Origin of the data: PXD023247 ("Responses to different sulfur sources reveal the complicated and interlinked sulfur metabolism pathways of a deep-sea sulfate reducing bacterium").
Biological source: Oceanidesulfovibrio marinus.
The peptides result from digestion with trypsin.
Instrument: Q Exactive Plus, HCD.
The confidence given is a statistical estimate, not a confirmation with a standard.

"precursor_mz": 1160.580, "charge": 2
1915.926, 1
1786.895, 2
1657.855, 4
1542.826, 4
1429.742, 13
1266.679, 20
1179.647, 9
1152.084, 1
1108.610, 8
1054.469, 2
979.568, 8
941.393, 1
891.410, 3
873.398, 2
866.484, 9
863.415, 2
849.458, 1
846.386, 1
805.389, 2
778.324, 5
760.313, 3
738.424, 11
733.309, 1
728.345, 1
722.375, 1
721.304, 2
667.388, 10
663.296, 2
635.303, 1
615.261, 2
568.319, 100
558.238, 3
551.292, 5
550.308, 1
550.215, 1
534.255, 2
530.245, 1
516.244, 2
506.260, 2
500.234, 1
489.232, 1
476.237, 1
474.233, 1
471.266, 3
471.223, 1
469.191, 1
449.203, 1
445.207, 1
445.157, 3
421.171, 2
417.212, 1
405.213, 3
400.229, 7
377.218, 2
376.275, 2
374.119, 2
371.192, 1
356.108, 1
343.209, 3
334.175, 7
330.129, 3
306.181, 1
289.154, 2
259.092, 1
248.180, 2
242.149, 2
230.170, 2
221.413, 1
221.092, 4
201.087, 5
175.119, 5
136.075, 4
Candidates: {"YGIAEEDLYSAELQAVPAGPAR": "high, 99%"}
Mods: none
Chemical formula: C103H158N26O35
Monoisotopic mass: 2319.1383 Da
Share of listed intensity explained: 88%
Backbone bonds with an ion: 19 of 21
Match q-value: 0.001
Neutral mass: 2319.145 Da
Order not shown by the fragments: Y1-G2, P20-A21
Peak assignments: [(136.075, "Y immonium"), (175.119, "y1"), (201.087, "int. AE"), (221.092, "b2"), (242.149, "int. LQ"), (259.092, "int. EE"), (306.181, "a3"), (330.129, "int. AEE"), (334.175, "b3"), (343.209, "y3"), (356.108, "int. EED-H2O"), (371.192, "int. ELQ"), (374.119, "int. EED"), (377.218, "a4"), (400.229, "y4"), (405.213, "b4"), (445.157, "int. AEED"), (471.266, "y5"), (506.260, "a5"), (516.244, "b5-H2O"), (534.255, "b5"), (551.292, "y6-NH3"), (568.319, "y6"), (635.303, "a6"), (663.296, "b6"), (667.388, "y7"), (738.424, "y8"), (760.313, "b7-H2O"), (778.324, "b7"), (849.458, "y9-NH3"), (863.415, "a8"), (866.484, "y9"), (873.398, "b8-H2O"), (891.410, "b8"), (979.568, "y10"), (1054.469, "b9"), (1108.610, "y11"), (1179.647, "y12"), (1266.679, "y13"), (1429.742, "y14"), (1542.826, "y15"), (1657.855, "y16"), (1786.895, "y17"), (1915.926, "y18")]